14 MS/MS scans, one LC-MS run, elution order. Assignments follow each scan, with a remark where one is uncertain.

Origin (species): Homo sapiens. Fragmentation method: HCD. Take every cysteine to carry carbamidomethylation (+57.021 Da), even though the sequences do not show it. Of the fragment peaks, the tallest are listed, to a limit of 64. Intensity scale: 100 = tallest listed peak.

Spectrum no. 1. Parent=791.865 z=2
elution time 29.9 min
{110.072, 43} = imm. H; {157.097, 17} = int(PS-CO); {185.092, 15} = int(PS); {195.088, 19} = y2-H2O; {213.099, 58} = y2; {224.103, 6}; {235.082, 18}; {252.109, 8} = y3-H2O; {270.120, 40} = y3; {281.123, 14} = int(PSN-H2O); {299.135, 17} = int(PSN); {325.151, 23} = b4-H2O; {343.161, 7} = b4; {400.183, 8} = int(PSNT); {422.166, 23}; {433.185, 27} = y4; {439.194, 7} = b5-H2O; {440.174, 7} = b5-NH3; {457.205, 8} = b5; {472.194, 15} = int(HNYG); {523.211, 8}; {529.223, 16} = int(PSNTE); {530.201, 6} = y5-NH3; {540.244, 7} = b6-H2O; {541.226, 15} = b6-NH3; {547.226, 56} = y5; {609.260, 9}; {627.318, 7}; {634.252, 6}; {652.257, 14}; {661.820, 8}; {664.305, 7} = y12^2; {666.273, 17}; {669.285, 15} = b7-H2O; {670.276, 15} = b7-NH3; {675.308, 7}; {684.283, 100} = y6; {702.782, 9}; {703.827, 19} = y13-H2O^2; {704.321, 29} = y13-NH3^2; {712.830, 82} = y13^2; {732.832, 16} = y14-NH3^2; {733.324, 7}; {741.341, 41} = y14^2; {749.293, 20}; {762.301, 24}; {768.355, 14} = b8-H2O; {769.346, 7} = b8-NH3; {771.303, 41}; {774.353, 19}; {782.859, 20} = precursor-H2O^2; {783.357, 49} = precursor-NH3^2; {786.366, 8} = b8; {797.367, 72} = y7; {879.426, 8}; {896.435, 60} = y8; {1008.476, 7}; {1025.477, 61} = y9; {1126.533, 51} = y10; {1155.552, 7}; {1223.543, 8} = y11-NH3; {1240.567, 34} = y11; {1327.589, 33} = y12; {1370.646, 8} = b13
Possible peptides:
- TGPSNTEVIHNYGHG | 0.99

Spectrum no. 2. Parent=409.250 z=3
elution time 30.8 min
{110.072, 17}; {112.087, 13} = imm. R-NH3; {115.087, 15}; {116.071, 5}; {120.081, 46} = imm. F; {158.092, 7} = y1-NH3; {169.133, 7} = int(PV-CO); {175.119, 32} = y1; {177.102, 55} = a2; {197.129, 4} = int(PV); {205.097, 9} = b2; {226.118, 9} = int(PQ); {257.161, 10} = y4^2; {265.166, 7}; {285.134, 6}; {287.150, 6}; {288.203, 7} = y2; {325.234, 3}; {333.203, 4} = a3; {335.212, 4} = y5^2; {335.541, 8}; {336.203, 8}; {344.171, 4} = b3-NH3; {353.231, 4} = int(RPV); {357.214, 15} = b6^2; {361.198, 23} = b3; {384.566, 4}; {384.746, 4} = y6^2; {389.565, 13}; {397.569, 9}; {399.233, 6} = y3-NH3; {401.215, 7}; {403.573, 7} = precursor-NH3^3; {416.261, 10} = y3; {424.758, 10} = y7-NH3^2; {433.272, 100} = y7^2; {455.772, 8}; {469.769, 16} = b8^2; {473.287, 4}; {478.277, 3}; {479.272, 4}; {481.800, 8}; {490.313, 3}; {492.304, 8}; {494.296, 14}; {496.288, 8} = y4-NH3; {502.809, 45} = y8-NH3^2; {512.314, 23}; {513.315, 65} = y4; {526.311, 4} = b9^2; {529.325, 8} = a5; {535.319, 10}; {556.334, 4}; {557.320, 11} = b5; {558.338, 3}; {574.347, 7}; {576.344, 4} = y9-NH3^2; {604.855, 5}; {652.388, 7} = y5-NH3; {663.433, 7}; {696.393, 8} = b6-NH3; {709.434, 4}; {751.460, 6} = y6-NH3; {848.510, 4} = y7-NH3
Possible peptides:
- GFRPVRPQIR | 0.90

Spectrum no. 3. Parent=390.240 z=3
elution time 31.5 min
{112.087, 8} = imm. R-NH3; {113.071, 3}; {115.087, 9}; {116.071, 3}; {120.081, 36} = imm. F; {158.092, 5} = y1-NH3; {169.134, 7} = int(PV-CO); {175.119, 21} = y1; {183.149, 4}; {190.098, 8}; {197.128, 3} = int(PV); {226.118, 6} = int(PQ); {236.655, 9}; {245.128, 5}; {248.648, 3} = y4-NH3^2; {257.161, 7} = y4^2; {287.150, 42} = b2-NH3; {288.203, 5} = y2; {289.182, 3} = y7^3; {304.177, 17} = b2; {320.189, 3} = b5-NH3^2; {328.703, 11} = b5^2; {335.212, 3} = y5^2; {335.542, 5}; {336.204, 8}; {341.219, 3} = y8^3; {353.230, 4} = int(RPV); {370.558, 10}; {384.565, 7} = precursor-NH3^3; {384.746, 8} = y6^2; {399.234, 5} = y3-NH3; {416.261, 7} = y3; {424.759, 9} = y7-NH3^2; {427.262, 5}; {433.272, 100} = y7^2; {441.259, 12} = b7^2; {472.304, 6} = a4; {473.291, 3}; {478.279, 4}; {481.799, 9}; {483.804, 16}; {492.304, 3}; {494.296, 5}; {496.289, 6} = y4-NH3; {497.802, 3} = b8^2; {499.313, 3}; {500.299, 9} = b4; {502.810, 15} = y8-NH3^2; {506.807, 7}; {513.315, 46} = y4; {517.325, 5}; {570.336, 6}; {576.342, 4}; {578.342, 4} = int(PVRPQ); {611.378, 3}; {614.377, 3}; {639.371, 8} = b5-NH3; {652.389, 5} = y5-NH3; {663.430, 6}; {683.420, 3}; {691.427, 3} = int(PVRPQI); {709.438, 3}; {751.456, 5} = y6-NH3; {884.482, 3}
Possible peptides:
- FRPVRPQIR | 0.99

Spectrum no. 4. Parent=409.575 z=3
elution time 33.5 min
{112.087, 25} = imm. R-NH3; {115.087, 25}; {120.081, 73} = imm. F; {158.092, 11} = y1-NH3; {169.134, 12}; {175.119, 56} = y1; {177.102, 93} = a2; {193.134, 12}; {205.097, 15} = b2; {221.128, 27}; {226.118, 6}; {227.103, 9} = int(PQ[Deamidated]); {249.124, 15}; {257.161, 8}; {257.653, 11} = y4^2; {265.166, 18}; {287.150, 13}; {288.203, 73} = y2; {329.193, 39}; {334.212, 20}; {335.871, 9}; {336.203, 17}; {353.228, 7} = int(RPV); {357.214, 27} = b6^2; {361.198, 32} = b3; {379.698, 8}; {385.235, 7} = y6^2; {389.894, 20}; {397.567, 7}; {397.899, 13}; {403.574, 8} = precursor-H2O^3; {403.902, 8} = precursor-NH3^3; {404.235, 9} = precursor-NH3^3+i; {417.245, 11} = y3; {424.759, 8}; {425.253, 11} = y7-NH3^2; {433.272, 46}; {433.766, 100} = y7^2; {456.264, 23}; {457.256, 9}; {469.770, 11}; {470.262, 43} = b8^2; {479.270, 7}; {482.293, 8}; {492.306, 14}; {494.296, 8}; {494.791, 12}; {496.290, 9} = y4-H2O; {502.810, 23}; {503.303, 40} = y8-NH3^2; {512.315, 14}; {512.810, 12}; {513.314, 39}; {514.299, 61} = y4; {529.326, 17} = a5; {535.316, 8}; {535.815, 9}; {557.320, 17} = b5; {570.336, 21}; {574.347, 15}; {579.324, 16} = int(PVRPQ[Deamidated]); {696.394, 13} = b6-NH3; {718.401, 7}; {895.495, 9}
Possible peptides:
- GFRPVRPQ[Deamidated]IR | 0.99

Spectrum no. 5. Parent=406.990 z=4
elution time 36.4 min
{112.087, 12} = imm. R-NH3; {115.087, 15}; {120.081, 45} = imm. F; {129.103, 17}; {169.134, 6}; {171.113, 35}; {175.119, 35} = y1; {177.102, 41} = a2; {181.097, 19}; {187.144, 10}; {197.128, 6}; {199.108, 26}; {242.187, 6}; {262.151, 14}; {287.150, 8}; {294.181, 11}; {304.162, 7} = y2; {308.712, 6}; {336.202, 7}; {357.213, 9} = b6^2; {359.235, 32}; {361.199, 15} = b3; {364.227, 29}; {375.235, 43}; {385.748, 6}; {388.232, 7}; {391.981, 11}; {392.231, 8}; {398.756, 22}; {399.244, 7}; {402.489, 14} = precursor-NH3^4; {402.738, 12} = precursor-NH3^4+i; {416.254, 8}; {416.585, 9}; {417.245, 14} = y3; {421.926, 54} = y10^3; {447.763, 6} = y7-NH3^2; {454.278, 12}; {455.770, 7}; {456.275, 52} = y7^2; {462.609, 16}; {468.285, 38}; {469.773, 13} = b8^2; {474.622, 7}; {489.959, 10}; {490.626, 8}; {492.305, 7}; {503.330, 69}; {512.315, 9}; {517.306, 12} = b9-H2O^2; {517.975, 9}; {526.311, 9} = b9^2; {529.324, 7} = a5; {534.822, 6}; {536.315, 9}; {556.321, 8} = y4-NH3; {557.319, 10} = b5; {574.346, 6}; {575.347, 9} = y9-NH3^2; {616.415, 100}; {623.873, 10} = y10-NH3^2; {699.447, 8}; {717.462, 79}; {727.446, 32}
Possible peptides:
- GFRPVRPQIRLER at M+1 | 0.75
- GFRPVRPQ[Deamidated]IRLER | 0.15
The extra dalton could be deamidation or an isotope peak.

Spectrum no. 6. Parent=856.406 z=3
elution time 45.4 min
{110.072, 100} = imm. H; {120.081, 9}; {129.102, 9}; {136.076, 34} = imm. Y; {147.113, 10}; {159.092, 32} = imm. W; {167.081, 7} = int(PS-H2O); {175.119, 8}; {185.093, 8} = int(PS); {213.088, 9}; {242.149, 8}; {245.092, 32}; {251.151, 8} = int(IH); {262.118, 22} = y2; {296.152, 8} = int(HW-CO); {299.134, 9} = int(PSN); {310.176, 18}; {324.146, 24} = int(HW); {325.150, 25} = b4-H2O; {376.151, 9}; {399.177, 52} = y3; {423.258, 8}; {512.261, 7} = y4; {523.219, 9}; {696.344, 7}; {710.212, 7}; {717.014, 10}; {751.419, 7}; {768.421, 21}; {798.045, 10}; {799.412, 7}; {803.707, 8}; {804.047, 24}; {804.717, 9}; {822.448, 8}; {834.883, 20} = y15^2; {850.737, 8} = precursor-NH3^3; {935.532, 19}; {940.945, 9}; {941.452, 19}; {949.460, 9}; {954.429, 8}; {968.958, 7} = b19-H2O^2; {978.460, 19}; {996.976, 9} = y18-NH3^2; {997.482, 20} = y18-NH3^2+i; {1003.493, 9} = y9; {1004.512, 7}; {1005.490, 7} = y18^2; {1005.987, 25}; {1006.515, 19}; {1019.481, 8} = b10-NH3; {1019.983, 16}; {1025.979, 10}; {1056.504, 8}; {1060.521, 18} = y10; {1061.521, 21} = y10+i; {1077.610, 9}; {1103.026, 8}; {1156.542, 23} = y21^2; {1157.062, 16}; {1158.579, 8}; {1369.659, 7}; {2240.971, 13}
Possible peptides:
- TGPSNTEVIHNYGHGGYGLTIHWG | 0.90

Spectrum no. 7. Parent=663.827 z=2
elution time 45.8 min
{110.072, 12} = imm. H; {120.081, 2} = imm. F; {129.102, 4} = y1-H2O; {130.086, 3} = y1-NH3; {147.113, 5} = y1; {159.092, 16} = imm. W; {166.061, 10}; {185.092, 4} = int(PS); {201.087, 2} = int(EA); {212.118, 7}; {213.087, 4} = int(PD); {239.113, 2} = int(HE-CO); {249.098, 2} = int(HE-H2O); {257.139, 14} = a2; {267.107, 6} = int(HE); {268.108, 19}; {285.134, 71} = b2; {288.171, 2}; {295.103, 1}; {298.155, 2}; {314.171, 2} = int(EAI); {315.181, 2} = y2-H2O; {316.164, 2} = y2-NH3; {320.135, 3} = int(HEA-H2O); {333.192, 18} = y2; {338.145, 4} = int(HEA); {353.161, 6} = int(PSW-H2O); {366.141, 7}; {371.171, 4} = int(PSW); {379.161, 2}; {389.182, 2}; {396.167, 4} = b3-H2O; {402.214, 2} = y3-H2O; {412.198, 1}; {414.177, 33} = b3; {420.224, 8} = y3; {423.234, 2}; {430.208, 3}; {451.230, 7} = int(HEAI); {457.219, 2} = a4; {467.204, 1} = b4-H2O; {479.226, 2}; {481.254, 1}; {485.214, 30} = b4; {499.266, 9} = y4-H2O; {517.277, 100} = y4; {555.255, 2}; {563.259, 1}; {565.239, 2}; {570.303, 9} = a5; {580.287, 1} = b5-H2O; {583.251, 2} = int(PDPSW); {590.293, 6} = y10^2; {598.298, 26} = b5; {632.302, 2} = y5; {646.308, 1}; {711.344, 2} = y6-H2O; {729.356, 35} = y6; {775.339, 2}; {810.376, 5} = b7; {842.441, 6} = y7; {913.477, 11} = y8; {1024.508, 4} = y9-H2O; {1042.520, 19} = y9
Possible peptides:
- FHEAIPDPSWK | 0.99

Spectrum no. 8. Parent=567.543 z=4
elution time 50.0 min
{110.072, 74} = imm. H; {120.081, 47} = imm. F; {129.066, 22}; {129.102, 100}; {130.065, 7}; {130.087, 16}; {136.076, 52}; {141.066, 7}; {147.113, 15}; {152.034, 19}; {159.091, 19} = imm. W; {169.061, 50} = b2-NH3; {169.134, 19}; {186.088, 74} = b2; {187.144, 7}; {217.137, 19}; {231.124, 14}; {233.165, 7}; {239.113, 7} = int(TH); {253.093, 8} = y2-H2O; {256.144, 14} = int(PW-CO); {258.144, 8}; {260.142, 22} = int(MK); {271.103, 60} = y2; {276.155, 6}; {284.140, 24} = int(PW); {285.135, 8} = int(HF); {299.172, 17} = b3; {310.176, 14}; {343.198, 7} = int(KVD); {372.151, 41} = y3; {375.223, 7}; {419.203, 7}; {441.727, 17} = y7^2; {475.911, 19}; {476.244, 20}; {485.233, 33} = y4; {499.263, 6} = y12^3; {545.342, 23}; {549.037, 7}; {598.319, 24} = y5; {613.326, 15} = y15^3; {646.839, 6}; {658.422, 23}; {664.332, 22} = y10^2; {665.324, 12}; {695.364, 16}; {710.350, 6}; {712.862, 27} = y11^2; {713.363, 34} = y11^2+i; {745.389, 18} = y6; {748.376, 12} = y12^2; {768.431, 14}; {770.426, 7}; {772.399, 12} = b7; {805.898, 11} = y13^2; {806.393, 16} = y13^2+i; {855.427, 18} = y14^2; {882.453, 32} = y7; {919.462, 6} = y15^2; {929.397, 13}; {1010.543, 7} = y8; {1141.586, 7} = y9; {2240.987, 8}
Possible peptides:
- GQIMKVDAPWMKHFILTHD | 0.99

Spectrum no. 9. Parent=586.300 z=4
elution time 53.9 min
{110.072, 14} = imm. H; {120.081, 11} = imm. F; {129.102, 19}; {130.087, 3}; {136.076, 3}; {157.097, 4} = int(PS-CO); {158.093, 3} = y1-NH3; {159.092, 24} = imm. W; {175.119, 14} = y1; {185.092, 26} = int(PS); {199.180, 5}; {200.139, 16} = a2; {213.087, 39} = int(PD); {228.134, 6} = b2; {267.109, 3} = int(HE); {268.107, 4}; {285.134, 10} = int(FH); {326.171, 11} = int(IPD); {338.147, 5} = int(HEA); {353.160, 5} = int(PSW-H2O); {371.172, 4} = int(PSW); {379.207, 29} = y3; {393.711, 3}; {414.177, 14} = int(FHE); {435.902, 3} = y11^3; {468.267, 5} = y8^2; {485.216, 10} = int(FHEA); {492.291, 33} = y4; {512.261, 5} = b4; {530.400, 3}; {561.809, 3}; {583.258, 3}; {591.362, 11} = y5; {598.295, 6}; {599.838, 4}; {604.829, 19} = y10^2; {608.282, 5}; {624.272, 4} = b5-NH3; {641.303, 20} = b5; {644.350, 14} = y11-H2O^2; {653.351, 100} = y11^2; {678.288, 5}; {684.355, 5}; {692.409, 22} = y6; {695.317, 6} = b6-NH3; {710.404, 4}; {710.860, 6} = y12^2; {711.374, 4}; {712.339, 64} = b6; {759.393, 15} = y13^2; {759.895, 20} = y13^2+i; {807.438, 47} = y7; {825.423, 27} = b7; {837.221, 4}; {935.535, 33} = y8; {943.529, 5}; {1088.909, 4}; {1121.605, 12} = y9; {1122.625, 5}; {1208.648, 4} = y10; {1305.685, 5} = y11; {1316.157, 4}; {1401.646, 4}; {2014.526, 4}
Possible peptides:
- NLFHEAIPDPSWKDTVLGFR | 0.90

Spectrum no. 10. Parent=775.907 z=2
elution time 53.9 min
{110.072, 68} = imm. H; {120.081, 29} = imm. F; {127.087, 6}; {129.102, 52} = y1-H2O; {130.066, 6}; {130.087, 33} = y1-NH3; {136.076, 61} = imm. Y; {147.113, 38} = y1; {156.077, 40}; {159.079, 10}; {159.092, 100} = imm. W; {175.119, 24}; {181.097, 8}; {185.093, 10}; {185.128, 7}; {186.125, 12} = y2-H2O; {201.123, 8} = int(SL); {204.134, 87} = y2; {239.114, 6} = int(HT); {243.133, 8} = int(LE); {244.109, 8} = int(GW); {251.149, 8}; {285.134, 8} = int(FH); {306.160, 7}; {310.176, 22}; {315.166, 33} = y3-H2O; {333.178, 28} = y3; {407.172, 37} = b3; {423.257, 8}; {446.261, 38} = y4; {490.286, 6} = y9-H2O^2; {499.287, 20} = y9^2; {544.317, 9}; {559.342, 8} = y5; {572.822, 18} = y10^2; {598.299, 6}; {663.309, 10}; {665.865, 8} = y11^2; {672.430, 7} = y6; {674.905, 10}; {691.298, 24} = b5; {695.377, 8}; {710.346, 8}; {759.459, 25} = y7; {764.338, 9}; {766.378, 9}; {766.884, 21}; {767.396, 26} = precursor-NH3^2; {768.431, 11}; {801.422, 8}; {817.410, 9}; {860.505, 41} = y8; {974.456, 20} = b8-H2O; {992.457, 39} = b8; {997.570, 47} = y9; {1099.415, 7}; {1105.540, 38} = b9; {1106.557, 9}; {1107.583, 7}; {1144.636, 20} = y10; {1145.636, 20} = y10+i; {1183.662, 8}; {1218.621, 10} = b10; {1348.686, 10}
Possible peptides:
- YGWFHTSLILEGK | 0.99

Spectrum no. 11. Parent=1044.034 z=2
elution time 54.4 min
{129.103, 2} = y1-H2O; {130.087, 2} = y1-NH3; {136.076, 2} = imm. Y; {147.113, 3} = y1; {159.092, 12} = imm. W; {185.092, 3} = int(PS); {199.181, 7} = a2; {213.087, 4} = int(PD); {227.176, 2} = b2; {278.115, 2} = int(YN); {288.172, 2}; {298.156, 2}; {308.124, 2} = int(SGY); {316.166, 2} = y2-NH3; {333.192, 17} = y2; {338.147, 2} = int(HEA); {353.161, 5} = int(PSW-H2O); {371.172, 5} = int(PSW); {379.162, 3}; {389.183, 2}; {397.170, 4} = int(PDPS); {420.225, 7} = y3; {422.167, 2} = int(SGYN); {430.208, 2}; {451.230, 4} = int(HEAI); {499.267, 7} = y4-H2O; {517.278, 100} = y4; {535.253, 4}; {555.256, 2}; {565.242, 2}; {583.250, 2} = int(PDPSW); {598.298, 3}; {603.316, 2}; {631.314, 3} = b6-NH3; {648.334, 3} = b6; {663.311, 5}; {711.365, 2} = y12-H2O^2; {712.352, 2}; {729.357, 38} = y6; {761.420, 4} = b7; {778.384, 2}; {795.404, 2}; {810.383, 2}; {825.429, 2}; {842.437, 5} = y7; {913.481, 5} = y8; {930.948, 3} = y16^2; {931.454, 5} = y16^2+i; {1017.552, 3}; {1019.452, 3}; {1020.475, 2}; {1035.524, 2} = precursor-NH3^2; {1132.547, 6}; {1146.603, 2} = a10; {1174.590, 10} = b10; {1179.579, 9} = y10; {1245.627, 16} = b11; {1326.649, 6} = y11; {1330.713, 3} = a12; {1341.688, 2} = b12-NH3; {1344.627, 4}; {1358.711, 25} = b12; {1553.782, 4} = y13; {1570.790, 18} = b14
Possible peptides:
- LISGYNLFHEAIPDPSWK | 0.99

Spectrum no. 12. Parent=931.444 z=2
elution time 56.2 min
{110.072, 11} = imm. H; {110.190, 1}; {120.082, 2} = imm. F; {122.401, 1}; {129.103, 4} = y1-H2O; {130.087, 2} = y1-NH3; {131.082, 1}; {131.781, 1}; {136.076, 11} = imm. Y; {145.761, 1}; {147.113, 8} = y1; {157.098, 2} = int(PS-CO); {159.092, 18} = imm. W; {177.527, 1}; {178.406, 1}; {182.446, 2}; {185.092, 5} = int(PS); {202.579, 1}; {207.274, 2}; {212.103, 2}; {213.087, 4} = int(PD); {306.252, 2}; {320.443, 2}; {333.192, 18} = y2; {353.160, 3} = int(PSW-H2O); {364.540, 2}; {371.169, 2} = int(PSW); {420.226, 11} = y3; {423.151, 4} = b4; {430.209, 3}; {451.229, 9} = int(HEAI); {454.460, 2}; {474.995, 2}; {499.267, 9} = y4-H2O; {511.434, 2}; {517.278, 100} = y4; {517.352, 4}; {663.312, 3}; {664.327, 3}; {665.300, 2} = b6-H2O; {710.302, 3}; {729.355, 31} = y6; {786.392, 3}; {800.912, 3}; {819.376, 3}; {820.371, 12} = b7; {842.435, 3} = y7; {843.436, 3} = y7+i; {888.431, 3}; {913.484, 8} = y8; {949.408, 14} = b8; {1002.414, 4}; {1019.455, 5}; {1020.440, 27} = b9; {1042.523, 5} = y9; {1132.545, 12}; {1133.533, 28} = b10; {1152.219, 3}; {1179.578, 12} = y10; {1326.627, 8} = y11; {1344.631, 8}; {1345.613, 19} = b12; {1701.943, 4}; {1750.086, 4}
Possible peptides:
- SGYN[Deamidated]LFHEAIPDPSWK | 0.99

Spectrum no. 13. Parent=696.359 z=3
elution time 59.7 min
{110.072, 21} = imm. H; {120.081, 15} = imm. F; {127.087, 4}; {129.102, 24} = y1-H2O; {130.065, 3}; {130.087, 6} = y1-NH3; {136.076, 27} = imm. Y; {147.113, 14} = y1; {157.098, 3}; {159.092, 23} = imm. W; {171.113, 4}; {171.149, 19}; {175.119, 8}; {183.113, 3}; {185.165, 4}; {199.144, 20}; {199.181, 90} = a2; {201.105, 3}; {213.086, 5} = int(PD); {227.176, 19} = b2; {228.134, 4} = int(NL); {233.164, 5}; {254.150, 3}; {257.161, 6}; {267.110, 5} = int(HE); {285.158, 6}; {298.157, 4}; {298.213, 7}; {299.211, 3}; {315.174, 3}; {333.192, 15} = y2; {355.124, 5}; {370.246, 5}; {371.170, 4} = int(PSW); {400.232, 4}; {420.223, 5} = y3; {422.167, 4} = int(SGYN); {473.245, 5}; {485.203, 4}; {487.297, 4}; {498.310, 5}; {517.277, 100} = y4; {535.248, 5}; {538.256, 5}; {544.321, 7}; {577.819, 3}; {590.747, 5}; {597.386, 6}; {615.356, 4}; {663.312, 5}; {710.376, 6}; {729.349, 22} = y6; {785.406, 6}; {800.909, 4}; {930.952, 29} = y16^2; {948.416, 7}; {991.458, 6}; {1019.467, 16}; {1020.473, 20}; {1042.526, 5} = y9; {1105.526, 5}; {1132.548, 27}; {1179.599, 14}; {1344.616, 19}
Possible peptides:
- LISGYNLFHEAIPDPSWK | 0.90

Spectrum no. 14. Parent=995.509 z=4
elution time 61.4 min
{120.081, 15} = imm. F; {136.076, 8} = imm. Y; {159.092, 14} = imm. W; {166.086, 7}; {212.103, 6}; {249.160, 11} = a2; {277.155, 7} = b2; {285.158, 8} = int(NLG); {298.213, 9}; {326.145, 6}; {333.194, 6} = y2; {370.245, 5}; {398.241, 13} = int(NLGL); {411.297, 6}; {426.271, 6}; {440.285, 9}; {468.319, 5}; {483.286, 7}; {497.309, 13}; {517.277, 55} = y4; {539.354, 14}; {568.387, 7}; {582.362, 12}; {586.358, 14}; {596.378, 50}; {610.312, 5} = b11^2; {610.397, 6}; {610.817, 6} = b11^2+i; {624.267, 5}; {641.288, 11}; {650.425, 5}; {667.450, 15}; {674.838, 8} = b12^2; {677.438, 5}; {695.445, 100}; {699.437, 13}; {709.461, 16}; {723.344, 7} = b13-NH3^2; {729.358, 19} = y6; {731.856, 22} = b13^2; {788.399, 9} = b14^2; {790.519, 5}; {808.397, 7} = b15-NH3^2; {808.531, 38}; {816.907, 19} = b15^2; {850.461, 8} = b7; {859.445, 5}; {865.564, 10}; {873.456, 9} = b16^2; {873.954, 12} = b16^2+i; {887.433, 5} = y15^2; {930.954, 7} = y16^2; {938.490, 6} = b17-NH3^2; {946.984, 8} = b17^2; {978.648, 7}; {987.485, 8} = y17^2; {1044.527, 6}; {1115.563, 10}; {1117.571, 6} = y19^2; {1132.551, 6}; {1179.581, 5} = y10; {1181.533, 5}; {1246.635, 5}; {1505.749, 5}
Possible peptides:
- YLLSHVHSPNAENLGLFLISGYNLFHEAIPDPSWK | 0.90